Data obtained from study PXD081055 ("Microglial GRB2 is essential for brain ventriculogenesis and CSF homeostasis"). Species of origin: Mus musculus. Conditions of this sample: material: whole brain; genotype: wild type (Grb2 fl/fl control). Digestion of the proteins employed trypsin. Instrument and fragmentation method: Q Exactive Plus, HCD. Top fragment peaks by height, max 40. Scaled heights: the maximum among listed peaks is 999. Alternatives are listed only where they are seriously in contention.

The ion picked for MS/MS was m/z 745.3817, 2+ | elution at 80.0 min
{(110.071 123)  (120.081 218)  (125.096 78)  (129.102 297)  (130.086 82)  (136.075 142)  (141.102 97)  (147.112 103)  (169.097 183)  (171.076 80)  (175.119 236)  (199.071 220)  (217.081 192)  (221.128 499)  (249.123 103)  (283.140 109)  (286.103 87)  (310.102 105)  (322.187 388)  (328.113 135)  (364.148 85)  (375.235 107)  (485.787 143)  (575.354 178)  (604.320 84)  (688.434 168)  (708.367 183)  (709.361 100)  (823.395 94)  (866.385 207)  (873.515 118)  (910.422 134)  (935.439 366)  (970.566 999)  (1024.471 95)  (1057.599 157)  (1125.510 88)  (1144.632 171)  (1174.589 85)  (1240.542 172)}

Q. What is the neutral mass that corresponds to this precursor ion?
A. Computed: 1488.749 Da. Method: (m/z − 1.00728) × 2.

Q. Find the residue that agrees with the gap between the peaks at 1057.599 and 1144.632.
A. The residue mass of serine (S) is 87.032, which matches the gap of 87.033.

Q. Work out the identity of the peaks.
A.
mz,ion
175.119,y1 +R
375.235,y3 +SL
575.354,y5 +SI
688.434,y6 +L
873.515,y8 +GQ
970.566,y9 +P
485.787,y9 2+
1057.599,y10 +S
1144.632,y11 +S
217.081,b2 +ES
199.071,b2-H2O
328.113,b3-H2O
283.140,int PGQ

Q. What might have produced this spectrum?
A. ESESSPGQLSISLR
Confidence: 0.99
Close rivals: n/a

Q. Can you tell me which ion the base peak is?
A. m/z 970.566, ion y9, the last 9 residues (PGQLSISLR), charge 1+.